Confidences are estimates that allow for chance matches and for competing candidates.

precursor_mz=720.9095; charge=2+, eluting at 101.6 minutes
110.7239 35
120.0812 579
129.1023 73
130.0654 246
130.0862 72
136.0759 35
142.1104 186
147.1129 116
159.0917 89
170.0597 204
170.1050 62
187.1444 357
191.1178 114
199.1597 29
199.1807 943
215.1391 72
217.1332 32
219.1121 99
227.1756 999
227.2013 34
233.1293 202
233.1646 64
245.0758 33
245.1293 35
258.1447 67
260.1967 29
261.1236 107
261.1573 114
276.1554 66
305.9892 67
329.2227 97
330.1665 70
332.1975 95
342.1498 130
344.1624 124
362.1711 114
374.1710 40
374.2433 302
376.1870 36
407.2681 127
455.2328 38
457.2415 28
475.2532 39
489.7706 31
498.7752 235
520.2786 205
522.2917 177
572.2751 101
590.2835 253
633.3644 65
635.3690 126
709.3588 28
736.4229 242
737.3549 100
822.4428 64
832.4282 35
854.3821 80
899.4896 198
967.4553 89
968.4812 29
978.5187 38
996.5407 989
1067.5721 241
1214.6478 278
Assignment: LLFAPYTLDFLK, 99%
Mods: none | Monoisotopic mass: 1439.8064 Da | Explained intensity: 76% | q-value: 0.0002 | Taxon: Clostridioides difficile | Measured neutral mass: 1439.804 Da | Stretches of unproven order: none
Peak annotations:
- imm F, 120.0812
- y1-H2O, 129.1023
- y1-NH3, 130.0862
- imm Y, 136.0759
- y1, 147.1129
- internal TL-CO, 187.1444
- internal FA-CO, 191.1178
- a2, 199.1807
- internal TL, 215.1391
- internal FA, 219.1121
- b2, 227.1756
- internal PY-CO, 233.1293
- y2, 260.1967
- internal PY, 261.1236
- internal TLD, 330.1665
- internal LFA, 332.1975
- internal PYT-H2O, 344.1624
- internal PYT, 362.1711
- b3, 374.2433
- internal LDF, 376.1870
- y3, 407.2681
- internal PYTL, 475.2532
- y8-H2O(2+), 489.7706
- y8(2+), 498.7752
- y4, 522.2917
- internal PYTLD, 590.2835
- y5, 635.3690
- y6, 736.4229
- internal PYTLDF, 737.3549
- y7, 899.4896
- y8-H2O, 978.5187
- y8, 996.5407
- y9, 1067.5721
- y10, 1214.6478

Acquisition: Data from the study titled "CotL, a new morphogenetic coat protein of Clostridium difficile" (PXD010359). The sample was prepared from Clostridioides difficile 630. Sample conditions: strain: 630; material: spores; extract: total spore proteins, urea 8 M. Enzyme used for proteolysis: trypsin. Fragmentation was carried out by HCD, with Q Exactive HF as the instrument.